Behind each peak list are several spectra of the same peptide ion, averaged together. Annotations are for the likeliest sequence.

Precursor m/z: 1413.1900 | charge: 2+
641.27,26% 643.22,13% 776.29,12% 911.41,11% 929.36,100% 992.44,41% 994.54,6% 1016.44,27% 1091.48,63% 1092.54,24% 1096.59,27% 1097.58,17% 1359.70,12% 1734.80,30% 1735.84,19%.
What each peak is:
* 776.29 = b(7)-H2O
* 911.41 = y(9)-H2O
* 929.36 = y(9)
* 992.44 = b(9)
* 1016.44 = y(10)
* 1091.48 = b(10)
* 1092.54 = b(10) M+1
* 1359.70 = y(13)
* 1734.80 = y(16)
* 1735.84 = y(16) M+1
Best match: IHTPTDEVVVPYDTLESPPEGTEATK
Estimated probability: 60%

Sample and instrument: Taxonomy: Zea mays. Ions fragmented via HCD. Expect fragment mass errors of up to 0.5 m/z.